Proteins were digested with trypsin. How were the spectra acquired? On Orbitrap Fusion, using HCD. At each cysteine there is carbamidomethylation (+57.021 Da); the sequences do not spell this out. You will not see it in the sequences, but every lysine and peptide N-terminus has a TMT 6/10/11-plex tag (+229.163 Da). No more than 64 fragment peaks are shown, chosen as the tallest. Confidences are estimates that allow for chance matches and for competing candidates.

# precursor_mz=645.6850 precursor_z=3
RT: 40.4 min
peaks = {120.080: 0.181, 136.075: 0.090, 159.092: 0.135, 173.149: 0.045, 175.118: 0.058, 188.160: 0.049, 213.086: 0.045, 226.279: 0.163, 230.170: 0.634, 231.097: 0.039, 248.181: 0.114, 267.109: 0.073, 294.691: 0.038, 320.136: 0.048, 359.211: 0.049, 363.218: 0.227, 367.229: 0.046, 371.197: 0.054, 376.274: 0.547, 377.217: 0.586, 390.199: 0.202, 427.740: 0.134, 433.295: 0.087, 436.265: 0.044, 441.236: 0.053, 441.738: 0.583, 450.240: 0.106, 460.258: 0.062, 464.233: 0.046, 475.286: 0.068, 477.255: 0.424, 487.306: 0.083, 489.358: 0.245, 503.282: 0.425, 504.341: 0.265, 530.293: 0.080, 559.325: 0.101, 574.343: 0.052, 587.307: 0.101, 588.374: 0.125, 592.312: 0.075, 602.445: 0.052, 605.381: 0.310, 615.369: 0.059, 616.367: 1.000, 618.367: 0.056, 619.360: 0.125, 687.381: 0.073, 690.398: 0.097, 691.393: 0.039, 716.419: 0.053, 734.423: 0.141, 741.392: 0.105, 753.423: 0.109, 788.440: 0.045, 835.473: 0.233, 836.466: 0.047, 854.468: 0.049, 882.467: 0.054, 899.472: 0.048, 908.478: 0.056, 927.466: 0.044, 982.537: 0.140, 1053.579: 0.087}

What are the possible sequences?
CLIHEAFTETQK [confident, 99%]

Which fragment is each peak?
616.367 is b3; 230.170 is cleaved tag; 377.217 is b4^2; 441.738 is b5^2; 376.274 is y1; 503.282 is b2; 477.255 is b6^2; 605.381 is y3; 835.473 is y5; 390.199 is b1; 120.080 is immonium F; 734.423 is y4; 982.537 is y6; 588.374 is a3; 753.423 is b4; 1053.579 is y7; 487.306 is y2-NH3; 592.312 is b8-H2O^2; 267.109 is HE internal; 475.286 is a2; 882.467 is b5; 716.419 is y4-H2O; 854.468 is a5; 213.086 is TE-H2O internal; 231.097 is TE internal

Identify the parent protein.
Protein Smaug homolog 1 (SAMD4A, Q9UPU9), residues 528 to 539.

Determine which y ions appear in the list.
y1, y3, y4, y5, y6 and y7.

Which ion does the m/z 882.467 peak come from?
The peak at m/z 882.467 is b5: the first 5 residues (CLIHE), charge 1+.